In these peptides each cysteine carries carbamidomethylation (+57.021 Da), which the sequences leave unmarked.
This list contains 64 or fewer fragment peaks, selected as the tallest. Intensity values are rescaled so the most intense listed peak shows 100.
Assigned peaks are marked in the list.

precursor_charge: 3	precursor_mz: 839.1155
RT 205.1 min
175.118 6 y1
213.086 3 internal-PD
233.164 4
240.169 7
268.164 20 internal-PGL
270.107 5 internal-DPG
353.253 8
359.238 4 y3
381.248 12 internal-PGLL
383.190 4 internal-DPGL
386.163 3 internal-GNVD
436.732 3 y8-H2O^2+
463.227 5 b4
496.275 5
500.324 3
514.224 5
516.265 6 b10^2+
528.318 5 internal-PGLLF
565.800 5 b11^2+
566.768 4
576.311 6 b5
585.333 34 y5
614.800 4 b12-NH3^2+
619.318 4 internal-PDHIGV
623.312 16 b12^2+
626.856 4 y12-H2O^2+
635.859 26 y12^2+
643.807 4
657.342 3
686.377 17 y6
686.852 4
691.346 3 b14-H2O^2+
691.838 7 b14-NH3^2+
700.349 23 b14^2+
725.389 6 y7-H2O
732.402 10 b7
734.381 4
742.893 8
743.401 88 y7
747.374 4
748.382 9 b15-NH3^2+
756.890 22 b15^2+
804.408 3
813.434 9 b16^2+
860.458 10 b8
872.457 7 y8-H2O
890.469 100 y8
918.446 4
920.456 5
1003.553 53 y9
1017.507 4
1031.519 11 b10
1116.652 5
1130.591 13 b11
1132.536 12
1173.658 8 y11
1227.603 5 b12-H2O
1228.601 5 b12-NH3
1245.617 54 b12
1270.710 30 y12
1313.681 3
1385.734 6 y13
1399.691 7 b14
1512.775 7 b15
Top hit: LPDHIGVQGNVDPGLLFGTPEAIR, 0.99
Chemical formula: C113H179N31O34 | Theoretical neutral mass: 2514.3231 Da | Cleavages seen: 16 of 23 | Order not fixed by the main ion series: L1-H4, G6-V7, G9-N10, P20-E21, A22-I23

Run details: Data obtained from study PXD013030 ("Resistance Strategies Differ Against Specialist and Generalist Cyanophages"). The peptides result from digestion with trypsin. The instrument was Q Exactive, and the fragmentation method was HCD.